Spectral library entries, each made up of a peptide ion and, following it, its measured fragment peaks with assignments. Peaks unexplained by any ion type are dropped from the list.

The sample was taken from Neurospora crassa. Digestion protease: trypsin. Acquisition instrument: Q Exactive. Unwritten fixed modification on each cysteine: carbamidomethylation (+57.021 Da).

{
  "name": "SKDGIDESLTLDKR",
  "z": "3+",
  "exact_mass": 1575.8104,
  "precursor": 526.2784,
  "peak_list": {"303.214": [100, "y2"],"175.119": [78, "y1"],"632.373": [45, "y5"],"102.056": [20, "Imm-E"],"832.493": [16, "y7"],"418.245": [15, "y3"],"745.456": [14, "y6"],"216.135": [14, "b2"],"1076.558": [13, "y9"],"745.336": [10, "b7"],"158.093": [9, "y1-NH3"],"286.141": [9, "int. DGI"],"198.123": [7, "b2-H2O"]}
}
How sure: very strong, 99%

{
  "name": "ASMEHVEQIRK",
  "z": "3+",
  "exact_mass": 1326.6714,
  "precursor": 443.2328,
  "peak_list": {"110.072": [100, "Imm-H"],"772.472": [62, "y6"],"673.400": [58, "y5"],"129.103": [53, "y1-H2O"],"455.265": [45, "y7++"],"147.113": [44, "y1"],"131.082": [32, "a2"],"130.087": [27, "y1-NH3"],"249.099": [24, "int. EH-H2O"],"267.109": [23, "int. EH"],"628.825": [20, "y10++"],"159.076": [13, "b2"],"909.521": [13, "y7"],"209.141": [12, "int. HV-CO"],"544.355": [11, "y4"],"104.054": [11, "Imm-M"],"191.085": [11, "int. SM-CO"],"366.176": [9, "int. EHV"],"219.080": [8, "int. SM"],"237.134": [8, "int. HV"],"303.213": [6, "y2"],"656.375": [6, "y5-NH3"]}
}
How sure: very strong, 99%

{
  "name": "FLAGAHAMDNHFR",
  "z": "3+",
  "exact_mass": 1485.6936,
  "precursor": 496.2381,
  "peak_list": {"120.081": [100, "Imm-F"],"110.072": [60, "Imm-H"],"233.165": [36, "a2"],"890.395": [24, "y7"],"573.284": [19, "y4"],"819.355": [15, "y6"],"175.120": [15, "y1"],"514.232": [12, "y8++"],"209.103": [11, "int. AH"],"181.109": [10, "int. AH-CO"],"688.314": [7, "y5"],"322.186": [7, "y2"],"337.163": [7, "int. AGAH"],"104.053": [4, "Imm-M"],"261.160": [3, "b2"],"613.777": [3, "y11++"],"873.357": [3, "y7-NH3"],"266.125": [3, "int. GAH"],"459.244": [3, "y3"],"129.066": [2, "int. AG"],"578.258": [2, "y10++"],"242.149": [2, "int. LAG"],"252.110": [2, "int. NH"],"158.092": [2, "y1-NH3"],"101.072": [2, "int. AG-CO"]}
}
How sure: very strong, 99%